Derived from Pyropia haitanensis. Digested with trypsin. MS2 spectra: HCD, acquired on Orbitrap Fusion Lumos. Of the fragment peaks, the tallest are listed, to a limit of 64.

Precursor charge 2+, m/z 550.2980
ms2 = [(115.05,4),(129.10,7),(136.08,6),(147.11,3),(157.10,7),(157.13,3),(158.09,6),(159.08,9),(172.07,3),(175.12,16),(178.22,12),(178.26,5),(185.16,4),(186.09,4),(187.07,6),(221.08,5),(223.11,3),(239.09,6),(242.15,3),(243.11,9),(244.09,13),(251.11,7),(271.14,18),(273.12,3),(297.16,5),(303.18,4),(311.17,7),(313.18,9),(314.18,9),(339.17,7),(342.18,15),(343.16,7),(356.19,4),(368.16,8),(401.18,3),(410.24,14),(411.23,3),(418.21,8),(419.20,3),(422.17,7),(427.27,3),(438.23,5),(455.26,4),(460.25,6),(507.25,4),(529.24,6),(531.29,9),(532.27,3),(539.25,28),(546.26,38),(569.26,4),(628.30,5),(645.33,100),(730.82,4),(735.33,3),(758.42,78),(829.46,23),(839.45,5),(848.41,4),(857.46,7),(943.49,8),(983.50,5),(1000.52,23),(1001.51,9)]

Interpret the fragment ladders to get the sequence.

The precursor has m/z 550.2980 and charge 2+, which gives a neutral mass of 1098.581 Da.

y series | from C-terminus | start H2O + H+ (19.018):
y1 175.12: +156.10 = R
y 546.26: +371.14 = a gap, left open
y 645.33: +99.07 = V
y 758.42: +113.09 = L/I
y 829.46: +71.04 = A
y 943.49: +114.03 = N
y 1000.52: +57.03 = G
From: last y ion; to: whole peptide (MH+); difference: 99.07 = V

b series, N-terminal end first, starting from the mass of a proton (1.007):
b 157.10: +156.09 = perhaps R, or G + V (order unknown)
b 271.14: +114.04 = N
b 342.18: +71.04 = A
b 455.26: +113.08 = L/I

Sequence with mass gaps: VGNALV<gap 371.14>R. Each L may be isoleucine.

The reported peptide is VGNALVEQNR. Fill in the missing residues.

371.14 = EQN (calculated 371.144)
The peptide's calculated mass is 1098.578 Da.

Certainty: 0.95
Peak assignments: {"a(2)": 129.10, "b(2)": 157.10, "y(1)-NH3": 158.09, "internal GN": 172.07, "y(1)": 175.12, "internal NA": 186.09, "internal QN": 243.11, "b(3)": 271.14, "a(4)": 314.18, "b(4)": 342.18, "a(5)": 427.27, "b(5)-NH3": 438.23, "b(5)": 455.26, "y(4)-NH3": 529.24, "y(4)": 546.26, "y(5)-NH3": 628.30, "y(5)": 645.33, "y(6)": 758.42, "y(7)": 829.46, "y(8)": 943.49, "y(9)-NH3": 983.50, "y(9)": 1000.52}